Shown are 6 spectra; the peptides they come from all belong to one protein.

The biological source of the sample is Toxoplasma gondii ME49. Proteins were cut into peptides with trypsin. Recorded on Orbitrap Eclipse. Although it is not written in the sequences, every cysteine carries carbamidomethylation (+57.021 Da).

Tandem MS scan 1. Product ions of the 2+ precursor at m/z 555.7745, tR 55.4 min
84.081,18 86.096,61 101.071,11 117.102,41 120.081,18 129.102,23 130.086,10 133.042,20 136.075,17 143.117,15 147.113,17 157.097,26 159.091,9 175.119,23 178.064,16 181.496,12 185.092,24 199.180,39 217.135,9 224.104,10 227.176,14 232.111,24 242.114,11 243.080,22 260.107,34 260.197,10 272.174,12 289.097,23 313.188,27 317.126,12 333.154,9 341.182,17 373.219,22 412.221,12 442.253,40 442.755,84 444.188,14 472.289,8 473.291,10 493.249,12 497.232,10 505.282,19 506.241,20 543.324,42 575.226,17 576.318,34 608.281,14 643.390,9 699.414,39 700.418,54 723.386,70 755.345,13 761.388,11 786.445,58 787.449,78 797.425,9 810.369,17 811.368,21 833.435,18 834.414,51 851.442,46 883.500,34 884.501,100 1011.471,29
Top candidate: VCQFANMLK (prob. 99%)
Peak identities:
84.081,18(immonium K-NH3) 86.096,61(immonium L/I) 101.071,11(immonium Q) 117.102,41(n/a) 120.081,18(immonium F) 129.102,23(y1-H2O) 130.086,10(y1-NH3) 133.042,20(immonium C(cam)) 136.075,17(n/a) 143.117,15(n/a) 147.113,17(y1) 157.097,26(n/a) 159.091,9(n/a) 175.119,23(n/a) 178.064,16(n/a) 181.496,12(n/a) 185.092,24(n/a) 199.180,39(n/a) 217.135,9(n/a) 224.104,10(n/a) 227.176,14(n/a) 232.111,24(a2) 242.114,11(n/a) 243.080,22(n/a) 260.107,34(b2) 260.197,10(y2) 272.174,12(n/a) 289.097,23(n/a) 313.188,27(n/a) 317.126,12(int(ANM)) 333.154,9(int(FAN)) 341.182,17(n/a) 373.219,22(n/a) 412.221,12(n/a) 442.253,40(n/a) 442.755,84(n/a) 444.188,14(n/a) 472.289,8(n/a) 473.291,10(n/a) 493.249,12(n/a) 497.232,10(n/a) 505.282,19(y4) 506.241,20(y8 2+) 543.324,42(n/a) 575.226,17(n/a) 576.318,34(y5) 608.281,14(n/a) 643.390,9(n/a) 699.414,39(n/a) 700.418,54(n/a) 723.386,70(y6) 755.345,13(n/a) 761.388,11(n/a) 786.445,58(n/a) 787.449,78(n/a) 797.425,9(n/a) 810.369,17(n/a) 811.368,21(n/a) 833.435,18(n/a) 834.414,51(y7-NH3) 851.442,46(y7) 883.500,34(n/a) 884.501,100(n/a) 1011.471,29(y8)
Likely co-fragmented peptide: LLPSGVAVPTR, 2+, precursor 555.34. Ions: 175.12 [y1]; 227.18 [b2]; 373.22 [y3]; 472.29 [y4]; 543.32 [y5]; 699.41 [y7]; 786.45 [y8]; 883.50 [y9]

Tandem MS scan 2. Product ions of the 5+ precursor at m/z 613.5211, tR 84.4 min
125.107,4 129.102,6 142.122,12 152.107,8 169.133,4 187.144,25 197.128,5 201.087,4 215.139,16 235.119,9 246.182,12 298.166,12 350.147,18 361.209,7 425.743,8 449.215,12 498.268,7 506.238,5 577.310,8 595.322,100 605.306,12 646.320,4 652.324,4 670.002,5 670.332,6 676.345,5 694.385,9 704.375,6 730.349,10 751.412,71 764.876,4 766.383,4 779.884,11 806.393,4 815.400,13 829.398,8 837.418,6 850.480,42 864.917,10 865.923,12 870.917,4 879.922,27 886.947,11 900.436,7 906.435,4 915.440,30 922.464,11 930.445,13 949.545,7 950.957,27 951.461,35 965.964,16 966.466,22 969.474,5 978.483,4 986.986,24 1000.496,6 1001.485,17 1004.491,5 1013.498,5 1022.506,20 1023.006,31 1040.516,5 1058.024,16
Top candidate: LTTAEIEHALVQHDDVAEAAVVGVPHDVK (prob. 99%)
Peak identities:
125.107,4(n/a) 129.102,6(y1-H2O) 142.122,12(n/a) 152.107,8(n/a) 169.133,4(n/a) 187.144,25(a2) 197.128,5(b2-H2O) 201.087,4(int(AE)) 215.139,16(b2) 235.119,9(int(PH)) 246.182,12(y2) 298.166,12(y5 2+) 350.147,18(int(PHD)) 361.209,7(y3) 425.743,8(y8 2+) 449.215,12(int(VPHD)) 498.268,7(y4) 506.238,5(n/a) 577.310,8(y5-H2O) 595.322,100(y5) 605.306,12(n/a) 646.320,4(n/a) 652.324,4(n/a) 670.002,5(n/a) 670.332,6(n/a) 676.345,5(n/a) 694.385,9(y6) 704.375,6(n/a) 730.349,10(n/a) 751.412,71(y7) 764.876,4(n/a) 766.383,4(n/a) 779.884,11(n/a) 806.393,4(n/a) 815.400,13(n/a) 829.398,8(n/a) 837.418,6(b15 2+) 850.480,42(y8) 864.917,10(n/a) 865.923,12(n/a) 870.917,4(n/a) 879.922,27(n/a) 886.947,11(b16 2+) 900.436,7(n/a) 906.435,4(n/a) 915.440,30(n/a) 922.464,11(b17 2+) 930.445,13(n/a) 949.545,7(y9) 950.957,27(n/a) 951.461,35(n/a) 965.964,16(n/a) 966.466,22(n/a) 969.474,5(n/a) 978.483,4(n/a) 986.986,24(b18 2+) 1000.496,6(n/a) 1001.485,17(n/a) 1004.491,5(n/a) 1013.498,5(b19-H2O 2+) 1022.506,20(b19 2+) 1023.006,31(b19 2+ isotope) 1040.516,5(n/a) 1058.024,16(b20 2+)

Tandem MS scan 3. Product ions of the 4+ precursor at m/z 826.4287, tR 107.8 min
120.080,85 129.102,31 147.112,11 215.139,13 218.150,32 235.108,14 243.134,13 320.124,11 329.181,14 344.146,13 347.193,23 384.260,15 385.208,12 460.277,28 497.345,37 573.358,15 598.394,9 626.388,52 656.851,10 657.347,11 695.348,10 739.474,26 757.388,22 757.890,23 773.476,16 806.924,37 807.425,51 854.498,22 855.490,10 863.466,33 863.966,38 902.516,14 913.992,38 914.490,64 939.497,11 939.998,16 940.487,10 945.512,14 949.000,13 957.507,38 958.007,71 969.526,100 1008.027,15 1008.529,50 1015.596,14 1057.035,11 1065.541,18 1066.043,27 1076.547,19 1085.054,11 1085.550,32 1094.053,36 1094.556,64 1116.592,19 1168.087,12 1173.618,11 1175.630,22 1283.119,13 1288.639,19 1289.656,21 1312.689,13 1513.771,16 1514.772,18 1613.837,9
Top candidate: KIAALEIDDFGDTSTLVNSHCLESLIIEAK (prob. 99%)
Peak identities:
120.080,85(immonium F) 129.102,31(y1-H2O) 147.112,11(y1) 215.139,13(int(TL)) 218.150,32(y2) 235.108,14(n/a) 243.134,13(int(LE)) 320.124,11(int(DFG)) 329.181,14(y3-H2O) 344.146,13(int(IDD)) 347.193,23(y3) 384.260,15(b4) 385.208,12(int(AALE)) 460.277,28(y4) 497.345,37(b5) 573.358,15(y5) 598.394,9(a6) 626.388,52(b6) 656.851,10(y11 2+) 657.347,11(y11 2+ isotope) 695.348,10(b13 2+) 739.474,26(b7) 757.388,22(y13 2+) 757.890,23(y13 2+ isotope) 773.476,16(y7) 806.924,37(y14 2+) 807.425,51(y14 2+ isotope) 854.498,22(b8) 855.490,10(n/a) 863.466,33(y15 2+) 863.966,38(y15 2+ isotope) 902.516,14(y8) 913.992,38(y16 2+) 914.490,64(y16 2+ isotope) 939.497,11(n/a) 939.998,16(n/a) 940.487,10(n/a) 945.512,14(n/a) 949.000,13(y17-NH3 2+) 957.507,38(y17 2+) 958.007,71(y17 2+ isotope) 969.526,100(b9) 1008.027,15(y18 2+) 1008.529,50(n/a) 1015.596,14(y9) 1057.035,11(y19-NH3 2+) 1065.541,18(y19 2+) 1066.043,27(y19 2+ isotope) 1076.547,19(n/a) 1085.054,11(y20-H2O 2+) 1085.550,32(y20-NH3 2+) 1094.053,36(y20 2+) 1094.556,64(y20 2+ isotope) 1116.592,19(b10) 1168.087,12(n/a) 1173.618,11(b11) 1175.630,22(y10) 1283.119,13(n/a) 1288.639,19(b12) 1289.656,21(n/a) 1312.689,13(y11) 1513.771,16(y13) 1514.772,18(y13 isotope) 1613.837,9(n/a)

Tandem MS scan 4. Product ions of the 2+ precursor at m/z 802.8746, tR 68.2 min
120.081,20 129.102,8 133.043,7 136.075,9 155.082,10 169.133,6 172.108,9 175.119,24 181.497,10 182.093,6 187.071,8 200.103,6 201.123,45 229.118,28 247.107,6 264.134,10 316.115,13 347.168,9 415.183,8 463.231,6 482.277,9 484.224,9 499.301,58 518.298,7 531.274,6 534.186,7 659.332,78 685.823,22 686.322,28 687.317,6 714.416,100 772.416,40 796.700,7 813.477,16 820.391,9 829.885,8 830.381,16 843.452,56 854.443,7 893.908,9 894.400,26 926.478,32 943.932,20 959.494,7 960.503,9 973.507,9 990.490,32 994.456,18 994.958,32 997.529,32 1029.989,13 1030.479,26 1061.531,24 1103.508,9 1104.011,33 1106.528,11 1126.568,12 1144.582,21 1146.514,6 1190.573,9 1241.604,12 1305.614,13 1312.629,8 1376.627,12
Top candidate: DIADEAM(ox)AICPQVR (prob. 99%)
Peak identities:
120.081,20(n/a) 129.102,8(n/a) 133.043,7(immonium C(cam)) 136.075,9(n/a) 155.082,10(n/a) 169.133,6(n/a) 172.108,9(n/a) 175.119,24(y1) 181.497,10(n/a) 182.093,6(n/a) 187.071,8(n/a) 200.103,6(n/a) 201.123,45(a2) 229.118,28(b2) 247.107,6(n/a) 264.134,10(n/a) 316.115,13(int(ADE)) 347.168,9(n/a) 415.183,8(b4) 463.231,6(n/a) 482.277,9(y4-NH3) 484.224,9(n/a) 499.301,58(y4) 518.298,7(n/a) 531.274,6(y9 2+) 534.186,7(n/a) 659.332,78(y5) 685.823,22(n/a) 686.322,28(n/a) 687.317,6(n/a) 714.416,100(n/a) 772.416,40(y6) 796.700,7(n/a) 813.477,16(n/a) 820.391,9(n/a) 829.885,8(n/a) 830.381,16(n/a) 843.452,56(y7) 854.443,7(n/a) 893.908,9(n/a) 894.400,26(n/a) 926.478,32(n/a) 943.932,20(n/a) 959.494,7(n/a) 960.503,9(n/a) 973.507,9(n/a) 990.490,32(y8) 994.456,18(n/a) 994.958,32(n/a) 997.529,32(y9-CH4SO) 1029.989,13(n/a) 1030.479,26(n/a) 1061.531,24(y9) 1103.508,9(n/a) 1104.011,33(n/a) 1106.528,11(n/a) 1126.568,12(y10-CH4SO) 1144.582,21(n/a) 1146.514,6(n/a) 1190.573,9(y10) 1241.604,12(y11-CH4SO) 1305.614,13(y11) 1312.629,8(y12-CH4SO) 1376.627,12(y12)

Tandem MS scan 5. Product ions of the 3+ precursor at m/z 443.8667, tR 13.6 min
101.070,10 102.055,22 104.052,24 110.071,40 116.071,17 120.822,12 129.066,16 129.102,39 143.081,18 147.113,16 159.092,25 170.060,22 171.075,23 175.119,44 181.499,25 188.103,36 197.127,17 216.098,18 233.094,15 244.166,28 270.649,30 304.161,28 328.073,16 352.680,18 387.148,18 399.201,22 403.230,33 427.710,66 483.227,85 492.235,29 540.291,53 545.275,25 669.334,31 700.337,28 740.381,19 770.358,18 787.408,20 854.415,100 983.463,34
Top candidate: NTMEGGAEHVER (prob. 99%)
Peak identities:
101.070,10(int(GA-CO)) 102.055,22(immonium E) 104.052,24(immonium M) 110.071,40(immonium H) 116.071,17(n/a) 120.822,12(n/a) 129.066,16(int(GA)) 129.102,39(n/a) 143.081,18(n/a) 147.113,16(n/a) 159.092,25(n/a) 170.060,22(n/a) 171.075,23(n/a) 175.119,44(y1) 181.499,25(n/a) 188.103,36(a2) 197.127,17(n/a) 216.098,18(b2) 233.094,15(int(TM)) 244.166,28(n/a) 270.649,30(y4 2+) 304.161,28(y2) 328.073,16(n/a) 352.680,18(n/a) 387.148,18(n/a) 399.201,22(y7 2+) 403.230,33(y3) 427.710,66(y8 2+) 483.227,85(y9-H2O 2+) 492.235,29(y9 2+) 540.291,53(y4) 545.275,25(n/a) 669.334,31(y5) 700.337,28(n/a) 740.381,19(y6) 770.358,18(n/a) 787.408,20(n/a) 854.415,100(y8) 983.463,34(y9)

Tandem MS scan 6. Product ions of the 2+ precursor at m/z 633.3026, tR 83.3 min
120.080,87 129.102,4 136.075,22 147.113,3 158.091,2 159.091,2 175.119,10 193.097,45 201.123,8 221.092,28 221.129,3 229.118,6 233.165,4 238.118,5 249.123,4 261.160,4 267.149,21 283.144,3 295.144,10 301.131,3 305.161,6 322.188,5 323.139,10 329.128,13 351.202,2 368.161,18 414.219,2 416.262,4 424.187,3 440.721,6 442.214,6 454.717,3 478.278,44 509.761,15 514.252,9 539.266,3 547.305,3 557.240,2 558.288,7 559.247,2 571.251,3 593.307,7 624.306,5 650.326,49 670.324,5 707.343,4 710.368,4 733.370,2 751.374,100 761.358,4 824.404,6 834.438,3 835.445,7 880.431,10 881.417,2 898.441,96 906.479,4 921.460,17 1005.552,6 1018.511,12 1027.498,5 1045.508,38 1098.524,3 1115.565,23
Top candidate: GYFFTGDGVFR (prob. 99%)
Peak identities:
120.080,87(immonium F) 129.102,4(n/a) 136.075,22(immonium Y) 147.113,3(n/a) 158.091,2(y1-NH3) 159.091,2(n/a) 175.119,10(y1) 193.097,45(a2) 201.123,8(n/a) 221.092,28(b2) 221.129,3(int(FT-CO)) 229.118,6(n/a) 233.165,4(n/a) 238.118,5(n/a) 249.123,4(int(FT)) 261.160,4(n/a) 267.149,21(int(FF-CO)) 283.144,3(n/a) 295.144,10(int(FF)) 301.131,3(n/a) 305.161,6(y2-NH3) 322.188,5(y2) 323.139,10(n/a) 329.128,13(n/a) 351.202,2(n/a) 368.161,18(b3) 414.219,2(n/a) 416.262,4(n/a) 424.187,3(n/a) 440.721,6(y8-H2O 2+) 442.214,6(n/a) 454.717,3(n/a) 478.278,44(y4) 509.761,15(n/a) 514.252,9(y9-H2O 2+) 539.266,3(n/a) 547.305,3(n/a) 557.240,2(n/a) 558.288,7(n/a) 559.247,2(n/a) 571.251,3(n/a) 593.307,7(y5) 624.306,5(n/a) 650.326,49(y6) 670.324,5(n/a) 707.343,4(n/a) 710.368,4(n/a) 733.370,2(y7-H2O) 751.374,100(y7) 761.358,4(n/a) 824.404,6(n/a) 834.438,3(n/a) 835.445,7(n/a) 880.431,10(y8-H2O) 881.417,2(y8-NH3) 898.441,96(y8) 906.479,4(n/a) 921.460,17(n/a) 1005.552,6(n/a) 1018.511,12(n/a) 1027.498,5(y9-H2O) 1045.508,38(y9) 1098.524,3(n/a) 1115.565,23(n/a)

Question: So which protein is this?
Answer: Acetyl-coenzyme A synthetase (TGME49_266640, A0A125YT21).

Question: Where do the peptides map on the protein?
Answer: NTMEGGAEHVER (6-17), VCQFANMLK (174-182), DIADEAMAICPQVR (257-270), GYFFTGDGVFR (552-562), LTTAEIEHALVQHDDVAEAAVVGVPHDVK (585-613), KIAALEIDDFGDTSTLVNSHCLESLIIEAK (675-704).

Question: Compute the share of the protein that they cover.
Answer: Covered residues: 105/714 (15%).